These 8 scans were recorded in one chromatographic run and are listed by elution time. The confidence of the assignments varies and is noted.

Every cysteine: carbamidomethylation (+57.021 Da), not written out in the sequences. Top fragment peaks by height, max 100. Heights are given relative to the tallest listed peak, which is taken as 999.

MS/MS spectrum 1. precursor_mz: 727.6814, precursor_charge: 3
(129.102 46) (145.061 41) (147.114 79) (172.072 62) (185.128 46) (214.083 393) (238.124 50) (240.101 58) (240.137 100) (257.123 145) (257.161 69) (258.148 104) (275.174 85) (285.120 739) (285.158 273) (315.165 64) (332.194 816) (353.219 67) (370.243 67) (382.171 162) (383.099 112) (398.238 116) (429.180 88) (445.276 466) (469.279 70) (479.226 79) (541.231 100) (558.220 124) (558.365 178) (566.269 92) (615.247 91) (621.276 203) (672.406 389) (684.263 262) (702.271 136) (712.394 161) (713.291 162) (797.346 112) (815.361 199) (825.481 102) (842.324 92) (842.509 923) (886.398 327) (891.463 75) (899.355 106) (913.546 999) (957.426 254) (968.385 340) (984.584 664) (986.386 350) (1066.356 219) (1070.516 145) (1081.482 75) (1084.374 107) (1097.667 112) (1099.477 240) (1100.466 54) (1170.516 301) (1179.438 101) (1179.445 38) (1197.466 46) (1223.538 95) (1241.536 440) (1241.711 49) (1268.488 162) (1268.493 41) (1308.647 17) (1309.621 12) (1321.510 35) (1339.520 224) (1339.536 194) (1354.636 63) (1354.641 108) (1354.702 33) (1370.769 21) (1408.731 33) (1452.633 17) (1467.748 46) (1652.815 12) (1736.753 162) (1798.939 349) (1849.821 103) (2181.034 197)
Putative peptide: SGS[+79.9663]APPSM[+15.9949]EGSLAALGNLIGQK
Probability: 0.80
Alternatives: S[+79.9663]GSAPPSM[+15.9949]EGSLAALGNLIGQK (prob. 0.20)
Same sequence; the site is what is uncertain.
Fragment matches under the best match: 147.114 [y1], 275.174 [y2], 332.194 [y3], 445.276 [y4], 558.365 [y5], 672.406 [y6], 842.509 [y8], 913.546 [y9], 984.584 [y10], 1097.667 [y11], 1241.711 [y13], 1370.769 [y14], 1798.939 [y18], 145.061 [b2], 383.099 [b4], 1084.374 [b11], 1197.466 [b12], 1268.488 [b13], 1339.520 [b14], 1452.633 [b15], 1736.753 [b18], 1849.821 [b19], 129.102 [y1-18], 257.161 [y2-18], 258.148 [y2-17], 315.165 [y3-17], 712.394 [y7-17], 825.481 [y8-17], 891.463 [y18-17^2+], 214.083 [b3-98], 285.120 [b4-98], 382.171 [b5-98], 479.226 [b6-98], 713.291 [b8-98], 842.324 [b9-98], 899.355 [b10-98], 986.386 [b11-98], 1066.356 [b11-18], 1099.477 [b12-98], 1179.438 [b12-18], 1170.516 [b13-98], 1241.536 [b14-98], 1321.510 [b14-18], 1354.636 [b15-98], 2181.034 [p], 172.072 [int GN], 185.128 [int LA], 285.158 [int LGN], 398.238 [int LGNL], 429.180 [int PPSM[+15.9949]], 615.247 [int PPSM[+15.9949]EG]

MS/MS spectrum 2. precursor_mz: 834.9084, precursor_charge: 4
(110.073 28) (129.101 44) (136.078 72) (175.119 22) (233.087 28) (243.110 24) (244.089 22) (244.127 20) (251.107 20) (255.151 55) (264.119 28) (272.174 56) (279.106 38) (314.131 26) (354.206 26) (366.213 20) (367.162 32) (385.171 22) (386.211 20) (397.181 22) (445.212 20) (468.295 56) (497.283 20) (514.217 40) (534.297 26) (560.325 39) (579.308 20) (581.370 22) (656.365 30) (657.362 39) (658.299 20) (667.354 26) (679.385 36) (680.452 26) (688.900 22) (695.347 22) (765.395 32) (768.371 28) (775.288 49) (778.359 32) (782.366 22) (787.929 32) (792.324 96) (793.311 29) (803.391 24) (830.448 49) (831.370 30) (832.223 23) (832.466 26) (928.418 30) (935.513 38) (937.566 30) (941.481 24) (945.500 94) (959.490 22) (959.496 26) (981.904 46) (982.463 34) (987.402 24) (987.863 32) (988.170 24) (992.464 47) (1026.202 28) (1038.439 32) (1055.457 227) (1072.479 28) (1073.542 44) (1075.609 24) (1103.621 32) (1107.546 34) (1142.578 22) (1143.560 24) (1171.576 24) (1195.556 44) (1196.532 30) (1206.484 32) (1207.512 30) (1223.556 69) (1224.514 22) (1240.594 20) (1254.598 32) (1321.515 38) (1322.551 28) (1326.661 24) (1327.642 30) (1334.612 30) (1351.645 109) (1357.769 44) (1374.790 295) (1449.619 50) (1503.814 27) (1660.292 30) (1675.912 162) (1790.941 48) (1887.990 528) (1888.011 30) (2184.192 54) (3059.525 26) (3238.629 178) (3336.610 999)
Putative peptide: YDNENRPPS[+79.9663]PAKPDTAEPPSRQEVLPVPR
Probability: 0.99
Modifications: phosphorylation on S9 | Elemental formula: C141H223N42O50P
Fragment matches: 175.119 [y1], 272.174 [y2], 468.295 [y4], 581.370 [y5], 680.452 [y6], 1374.790 [y12], 1503.814 [y13], 787.929 [y14^2+], 1675.912 [y15], 1790.941 [y16], 1887.990 [y17], 2184.192 [y20], 792.324 [b6], 1321.515 [b11], 1449.619 [b12], 981.904 [b17^2+], 1357.769 [y12-17], 679.385 [y12-17^2+], 935.513 [y17-18^2+], 775.288 [b6-17], 1055.457 [b9-98], 1223.556 [b11-98], 1351.645 [b12-98], 782.366 [b14-98^2+], 251.107 [a2], 3336.610 [p], 385.171 [int PDTA], 514.217 [int PDTAE], 658.299 [int PPS[+79.9663]PAK], 695.347 [int PPSRQE], 136.078 [immonium Y]

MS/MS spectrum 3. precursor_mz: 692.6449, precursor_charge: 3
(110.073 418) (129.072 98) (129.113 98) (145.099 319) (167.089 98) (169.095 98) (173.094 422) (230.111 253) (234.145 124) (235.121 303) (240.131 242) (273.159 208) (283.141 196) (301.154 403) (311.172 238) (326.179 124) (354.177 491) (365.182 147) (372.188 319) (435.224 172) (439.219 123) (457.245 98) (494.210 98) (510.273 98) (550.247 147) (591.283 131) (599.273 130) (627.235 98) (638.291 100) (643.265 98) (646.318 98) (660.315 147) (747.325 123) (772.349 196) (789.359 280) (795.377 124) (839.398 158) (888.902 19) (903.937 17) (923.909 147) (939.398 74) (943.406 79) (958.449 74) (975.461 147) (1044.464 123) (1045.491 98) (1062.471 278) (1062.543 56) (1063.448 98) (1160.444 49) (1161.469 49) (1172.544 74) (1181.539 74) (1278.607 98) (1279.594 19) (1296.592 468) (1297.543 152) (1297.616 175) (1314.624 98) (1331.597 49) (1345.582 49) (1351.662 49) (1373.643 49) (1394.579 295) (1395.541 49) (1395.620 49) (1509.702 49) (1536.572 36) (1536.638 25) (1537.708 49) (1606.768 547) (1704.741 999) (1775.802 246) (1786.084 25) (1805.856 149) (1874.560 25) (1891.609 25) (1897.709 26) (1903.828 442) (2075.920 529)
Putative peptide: TAGAAPAAAPHSWGS[+79.9663]LDSNSK
Probability: 0.95
Modifications: phosphorylation on S15 | Elemental formula: C85H131N26O33P
Fragment matches: 234.145 [y2], 435.224 [y4], 550.247 [y5], 1160.444 [y10], 1297.543 [y11], 1394.579 [y12], 1536.638 [y14], 1704.741 [y16], 1775.802 [y17], 923.909 [y18^2+], 1903.828 [y19], 173.094 [b2], 230.111 [b3], 301.154 [b4], 372.188 [b5], 789.359 [y8-98], 975.461 [y9-98], 1062.471 [y10-98], 1296.592 [y12-98], 1509.702 [y15-98], 1606.768 [y16-98], 839.398 [y17-98^2+], 1805.856 [y19-98], 943.406 [y19-18^2+], 283.141 [b4-18], 354.177 [b5-18], 145.099 [a2], 2075.920 [p], 169.095 [int AP], 235.121 [int PH], 311.172 [int AAPA], 110.073 [immonium H]

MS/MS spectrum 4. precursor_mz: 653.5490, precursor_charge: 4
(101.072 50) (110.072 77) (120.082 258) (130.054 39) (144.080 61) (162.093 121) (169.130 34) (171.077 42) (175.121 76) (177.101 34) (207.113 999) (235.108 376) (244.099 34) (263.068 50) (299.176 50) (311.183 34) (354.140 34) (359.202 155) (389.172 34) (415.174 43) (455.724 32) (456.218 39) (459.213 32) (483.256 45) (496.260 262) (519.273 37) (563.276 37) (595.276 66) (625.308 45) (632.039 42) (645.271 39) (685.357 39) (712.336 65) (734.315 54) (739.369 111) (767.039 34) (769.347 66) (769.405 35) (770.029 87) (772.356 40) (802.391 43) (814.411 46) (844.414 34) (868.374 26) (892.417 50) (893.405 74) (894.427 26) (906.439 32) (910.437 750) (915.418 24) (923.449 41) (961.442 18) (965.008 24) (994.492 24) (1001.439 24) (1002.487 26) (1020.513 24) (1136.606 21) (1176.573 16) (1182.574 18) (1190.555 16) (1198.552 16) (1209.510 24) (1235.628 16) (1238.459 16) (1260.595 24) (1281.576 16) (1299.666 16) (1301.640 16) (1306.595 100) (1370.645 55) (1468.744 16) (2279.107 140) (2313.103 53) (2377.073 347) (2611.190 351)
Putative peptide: SFADM[+15.9949]LQDNLGRRT[+79.9663]PTSEHPSR
Probability: 0.90
Modifications: oxidation on M5 and phosphorylation on T14 | Elemental formula: C104H168N35O40PS
Fragment matches: 175.121 [y1], 359.202 [y3], 496.260 [y4], 625.308 [y5], 712.336 [y6], 910.437 [y8], 455.724 [y8^2+], 844.414 [y14^2+], 563.276 [y14^3+], 769.347 [y19^3+], 2377.073 [y20], 235.108 [b2], 892.417 [y8-18], 893.405 [y8-17], 2279.107 [y20-98], 802.391 [b14-98^2+], 207.113 [a2], 2611.190 [p], 263.068 [int DM[+15.9949]], 354.140 [int SEH], 101.072 [immonium Q], 110.072 [immonium H], 120.082 [immonium F]

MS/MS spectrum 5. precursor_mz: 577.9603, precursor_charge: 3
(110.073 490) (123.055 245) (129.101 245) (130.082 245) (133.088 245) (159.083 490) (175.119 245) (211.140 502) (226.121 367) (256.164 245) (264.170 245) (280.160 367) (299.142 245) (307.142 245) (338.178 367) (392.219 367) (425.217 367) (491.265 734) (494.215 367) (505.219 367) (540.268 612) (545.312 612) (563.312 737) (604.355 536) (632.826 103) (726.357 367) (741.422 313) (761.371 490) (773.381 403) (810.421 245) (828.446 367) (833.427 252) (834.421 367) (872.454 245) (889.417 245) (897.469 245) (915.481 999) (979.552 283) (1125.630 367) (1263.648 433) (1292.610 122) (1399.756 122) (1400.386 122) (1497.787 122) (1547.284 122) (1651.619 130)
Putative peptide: LPAASS[+79.9663]PLSSHLVSSAK
Probability: 0.45
Alternatives: LPAASS[+79.9663]PISSHIVSSAK (prob. 0.45); LPAAS[+79.9663]SPLSSHLVSSAK (prob. 0.10)
Fragment matches under the best match: 392.219 [y4], 604.355 [y6], 741.422 [y7], 828.446 [y8], 915.481 [y9], 1125.630 [y11], 563.312 [y11^2+], 1292.610 [y12], 761.371 [y15^2+], 211.140 [b2], 129.101 [y1-18], 897.469 [y9-18], 264.170 [b3-18], 545.312 [p-98^3+], 338.178 [int SHL], 110.073 [immonium H]

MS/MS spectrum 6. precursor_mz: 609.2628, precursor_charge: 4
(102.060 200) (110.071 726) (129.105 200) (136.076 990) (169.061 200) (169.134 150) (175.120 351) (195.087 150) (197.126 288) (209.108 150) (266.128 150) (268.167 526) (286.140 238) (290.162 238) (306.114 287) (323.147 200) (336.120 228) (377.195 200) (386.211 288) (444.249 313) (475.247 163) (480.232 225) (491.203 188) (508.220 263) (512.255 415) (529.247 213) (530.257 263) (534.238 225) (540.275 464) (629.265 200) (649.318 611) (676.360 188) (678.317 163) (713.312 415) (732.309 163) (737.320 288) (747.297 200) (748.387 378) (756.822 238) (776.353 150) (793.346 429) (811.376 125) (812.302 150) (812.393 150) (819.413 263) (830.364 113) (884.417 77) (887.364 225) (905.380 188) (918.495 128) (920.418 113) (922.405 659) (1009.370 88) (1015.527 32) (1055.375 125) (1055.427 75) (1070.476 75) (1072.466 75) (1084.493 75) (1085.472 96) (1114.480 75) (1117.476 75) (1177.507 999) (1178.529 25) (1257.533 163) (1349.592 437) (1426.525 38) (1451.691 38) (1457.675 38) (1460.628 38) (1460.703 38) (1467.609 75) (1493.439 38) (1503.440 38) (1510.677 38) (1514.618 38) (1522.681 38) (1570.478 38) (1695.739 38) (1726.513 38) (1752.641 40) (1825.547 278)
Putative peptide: GQQGHAVDEYGDPVAVHGS[+79.9663]M[+15.9949]GAR
Probability: 0.90
Modifications: phosphorylation on S19 and oxidation on M20 | Elemental formula: C97H149N32O38PS
Fragment matches: 175.120 [y1], 491.203 [y9^2+], 1177.507 [y11], 1349.592 [y13], 756.822 [y14^2+], 508.220 [b5], 793.346 [b8], 922.405 [b9], 1085.472 [b10], 1257.533 [b12], 629.265 [b12^2+], 713.312 [y7-98], 747.297 [y7-64], 812.393 [y8-98], 540.275 [y11-98^2+], 169.061 [b2-17], 905.380 [b9-17], 534.238 [b10-18^2+], 480.232 [a5], 195.087 [int GH], 266.128 [int GHA], 268.167 [int PVA], 286.140 [int AVD], 323.147 [int QGH], 336.120 [int YGD], 110.071 [immonium H], 136.076 [immonium Y]

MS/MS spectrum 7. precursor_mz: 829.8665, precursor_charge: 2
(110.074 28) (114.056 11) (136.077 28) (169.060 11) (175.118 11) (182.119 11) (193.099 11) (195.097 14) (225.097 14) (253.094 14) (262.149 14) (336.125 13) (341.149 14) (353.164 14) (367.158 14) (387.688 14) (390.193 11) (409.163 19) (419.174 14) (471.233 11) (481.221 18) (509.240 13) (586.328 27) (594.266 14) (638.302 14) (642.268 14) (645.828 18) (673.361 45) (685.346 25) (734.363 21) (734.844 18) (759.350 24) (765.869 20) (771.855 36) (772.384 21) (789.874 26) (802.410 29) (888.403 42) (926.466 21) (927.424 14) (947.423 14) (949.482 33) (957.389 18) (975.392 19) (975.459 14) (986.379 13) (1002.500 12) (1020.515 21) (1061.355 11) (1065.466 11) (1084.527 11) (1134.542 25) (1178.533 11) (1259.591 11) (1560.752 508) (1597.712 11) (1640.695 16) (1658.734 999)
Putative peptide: S[+79.9663]NSRNAFESPNLSR
Probability: 0.60
Alternatives: SNS[+79.9663]RNAFESPNLSR (prob. 0.25)
Same sequence; the site is what is uncertain.
Fragment matches under the best match: 175.118 [y1], 262.149 [y2], 586.328 [y5], 673.361 [y6], 802.410 [y7], 949.482 [y8], 1020.515 [y9], 1134.542 [y10], 645.828 [y11^2+], 986.379 [b8], 1002.500 [y9-18], 759.350 [b7-98], 888.403 [b8-98]

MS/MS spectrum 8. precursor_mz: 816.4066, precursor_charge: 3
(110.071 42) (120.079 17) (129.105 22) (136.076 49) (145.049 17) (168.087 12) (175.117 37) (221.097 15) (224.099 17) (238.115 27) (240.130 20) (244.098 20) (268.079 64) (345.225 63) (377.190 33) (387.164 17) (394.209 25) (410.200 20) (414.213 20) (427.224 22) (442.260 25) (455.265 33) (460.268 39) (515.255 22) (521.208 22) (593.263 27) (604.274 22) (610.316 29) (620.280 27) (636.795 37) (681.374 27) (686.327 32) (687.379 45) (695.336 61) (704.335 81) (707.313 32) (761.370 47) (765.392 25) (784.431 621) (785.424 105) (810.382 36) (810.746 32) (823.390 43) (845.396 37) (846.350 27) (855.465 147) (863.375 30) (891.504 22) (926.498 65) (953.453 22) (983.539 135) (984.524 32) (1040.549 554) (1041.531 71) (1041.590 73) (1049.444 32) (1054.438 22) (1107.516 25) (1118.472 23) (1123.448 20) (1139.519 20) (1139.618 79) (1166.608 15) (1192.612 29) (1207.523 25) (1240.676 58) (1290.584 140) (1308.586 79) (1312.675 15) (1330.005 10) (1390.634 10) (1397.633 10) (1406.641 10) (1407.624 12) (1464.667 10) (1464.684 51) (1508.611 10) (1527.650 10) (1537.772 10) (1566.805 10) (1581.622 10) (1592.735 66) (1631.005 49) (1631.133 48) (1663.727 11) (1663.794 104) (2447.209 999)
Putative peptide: RKTS[+79.9663]PGSSPASATVGGAAPGGLDAVR
Probability: 0.70
Alternatives: RKT[+79.9663]SPGSSPASATVGGAAPGGLDAVR (prob. 0.10); RKTSPGSS[+79.9663]PASATVGGAAPGGLDAVR (prob. 0.10); RKTSPGS[+79.9663]SPASATVGGAAPGGLDAVR (prob. 0.05)
Same sequence; the site is what is uncertain.
Fragment matches under the best match: 175.117 [y1], 345.225 [y3], 687.379 [y7], 784.431 [y8], 855.465 [y9], 926.498 [y10], 983.539 [y11], 1040.549 [y12], 1139.618 [y13], 1240.676 [y14], 1566.805 [y18], 707.313 [b6], 1207.523 [b12], 604.274 [b12^2+], 1308.586 [b13], 704.335 [b14^2+], 1464.684 [b15], 761.370 [b16^2+], 1592.735 [b17], 1663.794 [b18], 455.265 [b4-98], 863.375 [b8-18], 1290.584 [b13-18], 1390.634 [b14-17], 695.336 [b14-18^2+], 823.390 [b18-18^2+], 810.746 [p-17^3+], 2447.209 [p]

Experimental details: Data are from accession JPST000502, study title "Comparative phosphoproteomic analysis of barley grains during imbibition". Proteins were digested with trypsin. The peptides were measured on TripleTOF 5600.